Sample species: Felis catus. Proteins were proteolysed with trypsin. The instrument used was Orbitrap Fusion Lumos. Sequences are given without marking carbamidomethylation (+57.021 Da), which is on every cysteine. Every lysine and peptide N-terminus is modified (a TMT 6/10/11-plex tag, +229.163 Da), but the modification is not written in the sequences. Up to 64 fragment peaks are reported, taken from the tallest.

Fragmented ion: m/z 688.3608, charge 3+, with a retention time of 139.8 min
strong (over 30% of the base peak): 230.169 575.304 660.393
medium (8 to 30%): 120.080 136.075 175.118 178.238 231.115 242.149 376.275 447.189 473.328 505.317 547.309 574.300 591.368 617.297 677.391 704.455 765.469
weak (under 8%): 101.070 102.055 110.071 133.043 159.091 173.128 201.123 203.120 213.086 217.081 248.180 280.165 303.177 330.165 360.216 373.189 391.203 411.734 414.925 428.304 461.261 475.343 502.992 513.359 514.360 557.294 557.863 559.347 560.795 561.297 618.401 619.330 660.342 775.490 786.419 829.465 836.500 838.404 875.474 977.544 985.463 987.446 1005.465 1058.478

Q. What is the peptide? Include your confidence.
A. VVYLASDTFNYSAIDR
Certainty: confident, 99%

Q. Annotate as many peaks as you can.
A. 175.118 = y1 | 561.297 = y5 | 838.404 = y7 | 985.463 = y8 | 428.304 = b2 | 591.368 = b3 | 704.455 = b4 | 775.490 = b5 | 977.544 = b7 | 120.080 = imm(F) | 136.075 = imm(Y) | 230.169 = intact tag

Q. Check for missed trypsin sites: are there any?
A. Zero.